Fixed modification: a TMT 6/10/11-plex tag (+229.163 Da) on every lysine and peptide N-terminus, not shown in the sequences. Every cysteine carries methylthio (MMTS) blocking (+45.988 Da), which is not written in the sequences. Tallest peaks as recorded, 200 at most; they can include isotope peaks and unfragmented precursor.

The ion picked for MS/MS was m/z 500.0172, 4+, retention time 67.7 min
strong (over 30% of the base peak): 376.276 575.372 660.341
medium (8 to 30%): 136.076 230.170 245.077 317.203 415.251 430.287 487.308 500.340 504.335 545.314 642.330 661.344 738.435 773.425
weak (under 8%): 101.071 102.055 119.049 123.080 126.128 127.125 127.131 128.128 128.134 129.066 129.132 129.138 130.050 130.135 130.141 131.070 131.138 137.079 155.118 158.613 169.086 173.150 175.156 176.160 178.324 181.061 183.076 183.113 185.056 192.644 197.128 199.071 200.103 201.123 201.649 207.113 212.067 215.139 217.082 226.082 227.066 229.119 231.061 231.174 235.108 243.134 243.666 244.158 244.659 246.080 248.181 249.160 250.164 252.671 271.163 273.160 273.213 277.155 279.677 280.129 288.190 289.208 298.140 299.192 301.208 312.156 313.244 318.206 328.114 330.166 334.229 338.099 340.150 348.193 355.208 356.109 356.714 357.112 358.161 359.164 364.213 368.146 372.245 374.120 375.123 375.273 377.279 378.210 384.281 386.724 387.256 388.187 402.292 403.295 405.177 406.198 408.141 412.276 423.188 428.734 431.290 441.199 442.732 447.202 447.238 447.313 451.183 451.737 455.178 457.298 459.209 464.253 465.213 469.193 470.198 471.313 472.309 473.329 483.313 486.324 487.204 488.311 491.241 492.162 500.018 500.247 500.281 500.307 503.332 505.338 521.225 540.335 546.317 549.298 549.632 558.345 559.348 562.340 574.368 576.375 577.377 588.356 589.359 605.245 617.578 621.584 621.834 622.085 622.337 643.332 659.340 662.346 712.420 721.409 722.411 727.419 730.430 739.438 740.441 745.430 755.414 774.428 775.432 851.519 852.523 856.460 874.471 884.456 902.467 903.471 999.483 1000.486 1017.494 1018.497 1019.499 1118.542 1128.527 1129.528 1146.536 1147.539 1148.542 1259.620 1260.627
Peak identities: y1 +K = 376.276; y2 +Q = 504.335; y2²⁺ = 252.671; y3 +A = 575.372; y3²⁺ = 288.190; y4 +Y = 738.435; y5 +L = 851.519; b1 +S = 317.203; b2 +I = 430.287; b3 +D = 545.314; b4 +D = 660.341; b5 +L = 773.425; b6 +E = 902.467; b7 +D = 1017.494; b8 +E = 1146.536; b9 +L = 1259.620; y2-H2O = 486.324; y2-NH3 = 487.308; y2-NH3²⁺ = 244.158; y3-NH3 = 558.345; y3-NH3²⁺ = 279.677; y4-NH3 = 721.409; b2-H2O = 412.276; b4-H2O = 642.330; b5-H2O = 755.414; b6-H2O = 884.456; b7-H2O = 999.483; b8-H2O = 1128.527; a1 = 289.208; a2 = 402.292; a5 = 745.430; a6 = 874.471; a8 = 1118.542; precursor⁴⁺ = 500.018; int. AQ = 200.103; int. ID-CO = 201.123; int. YA-CO = 207.113; int. LE-CO = 215.139; int. ED-CO = 217.082; int. ED-H2O = 227.066; int. ID = 229.119; int. DD = 231.061; int. YA = 235.108; int. LE = 243.134; int. ED = 245.077; int. LY-CO = 249.160; int. LY = 277.155; int. DLE-H2O = 340.150; int. LYA = 348.193; int. EDE-H2O = 356.109; int. DLE = 358.161; int. EDE = 374.120; int. ELY-H2O = 388.187; int. ELY = 406.198; int. LEDE = 487.204; int. DELY = 521.225; imm Q = 101.071; imm E = 102.055; imm Y = 136.076; tag ion = 230.170; reporter ion = 126.128; reporter ion = 127.125; reporter ion = 127.131; reporter ion = 128.128; reporter ion = 128.134; reporter ion = 129.132; reporter ion = 129.138; reporter ion = 130.135; reporter ion = 130.141; reporter ion = 131.138; imm Y isotope = 137.079; tag ion isotope = 231.174; y2-NH3²⁺ isotope = 244.659; int. ED isotope = 246.080; int. LY-CO isotope = 250.164; b1 isotope = 318.206; int. EDE-H2O isotope = 357.112; int. DLE isotope = 359.164; int. EDE isotope = 375.123; y1 isotope = 377.279; a2 isotope = 403.295; b2 isotope = 431.290; y2-NH3 isotope = 488.311; y2 isotope = 505.338; b3 isotope = 546.317; y3-NH3 isotope = 559.348; y3 isotope = 576.375; y3 2nd isotope = 577.377; b4-H2O isotope = 643.332; b4 isotope = 661.344; b4 2nd isotope = 662.346; y4-NH3 isotope = 722.411; y4 isotope = 739.438; y4 2nd isotope = 740.441; b5 isotope = 774.428; b5 2nd isotope = 775.432; y5 isotope = 852.523; b6 isotope = 903.471; b7-H2O isotope = 1000.486; b7 isotope = 1018.497; b7 2nd isotope = 1019.499; b8-H2O isotope = 1129.528; b8 isotope = 1147.539; b8 2nd isotope = 1148.542; b9 isotope = 1260.627
Rank 1: SIDDLEDELYAQK [very high]
Theoretical neutral mass: 1996.0406 Da | Intensity explained: 77% | Bonds covered: 12 of 12 | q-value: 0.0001 | Source protein: Tropomyosin alpha-1 chain (Tpm1, P58771) | Location: 252-264 | Taxon: Mus musculus | Observed mass: 1996.040 Da | Order not fixed by the main ion series: none

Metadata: Source organism: Mus musculus. Experimental condition: strain: C57BL/6J; material: quadriceps muscle; extract: TiO2 phosphopeptide enrichment (acetyl-lysine flow-through); sex: male; mixed groups: young, aged, aged + Corylin, pooled reference. Proteins were proteolysed with trypsin. MS used: Orbitrap Fusion Lumos.